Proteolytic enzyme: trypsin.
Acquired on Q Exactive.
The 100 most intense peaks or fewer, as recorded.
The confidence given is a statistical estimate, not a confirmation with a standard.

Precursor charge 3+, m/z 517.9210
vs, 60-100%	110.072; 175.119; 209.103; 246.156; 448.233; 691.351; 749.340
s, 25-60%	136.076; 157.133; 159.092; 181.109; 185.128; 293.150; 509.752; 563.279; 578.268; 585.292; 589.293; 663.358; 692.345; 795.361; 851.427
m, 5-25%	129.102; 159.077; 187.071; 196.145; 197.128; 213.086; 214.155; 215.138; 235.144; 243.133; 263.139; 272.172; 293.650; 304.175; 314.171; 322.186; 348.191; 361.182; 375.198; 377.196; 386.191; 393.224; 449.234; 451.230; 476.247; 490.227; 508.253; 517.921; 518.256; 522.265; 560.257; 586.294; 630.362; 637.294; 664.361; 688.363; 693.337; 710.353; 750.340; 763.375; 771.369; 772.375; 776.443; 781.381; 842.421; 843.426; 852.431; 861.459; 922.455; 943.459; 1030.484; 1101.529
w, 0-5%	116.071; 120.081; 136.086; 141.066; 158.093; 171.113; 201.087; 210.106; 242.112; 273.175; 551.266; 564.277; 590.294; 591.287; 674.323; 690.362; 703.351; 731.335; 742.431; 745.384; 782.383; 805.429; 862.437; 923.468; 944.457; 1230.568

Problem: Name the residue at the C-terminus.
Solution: Residue: arginine (R).

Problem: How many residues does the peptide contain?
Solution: It contains 14 residues.

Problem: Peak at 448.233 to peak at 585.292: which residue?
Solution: The step is 137.059; histidine (H) has residue mass 137.059 and matches it.

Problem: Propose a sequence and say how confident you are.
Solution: HAIEASTAWHAAMR
Estimated confidence: very high, 99%

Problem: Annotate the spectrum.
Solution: 175.12 -> y1; 377.20 -> y3; 448.23 -> y4; 585.29 -> y5; 293.15 -> y5++; 771.37 -> y6; 386.19 -> y6++; 842.42 -> y7; 943.46 -> y8; 1030.48 -> y9; 1101.53 -> y10; 551.27 -> y10++; 1230.57 -> y11; 209.10 -> b2; 322.19 -> b3; 451.23 -> b4; 522.27 -> b5; 710.35 -> b7; 781.38 -> b8; 158.09 -> y1-NH3; 304.18 -> b3-H2O; 591.29 -> b6-H2O; 692.35 -> b7-H2O; 763.38 -> b8-H2O; 181.11 -> a2; 517.92 -> parent+++; 314.17 -> int(AIE); 110.07 -> imm(H); 159.09 -> imm(W); 210.11 -> b2 M+1; 293.65 -> y5++ M+1; 449.23 -> y4 M+1; 518.26 -> parent+++ M+1; 586.29 -> y5 M+1; 772.38 -> y6 M+1; 782.38 -> b8 M+1; 843.43 -> y7 M+1; 944.46 -> y8 M+1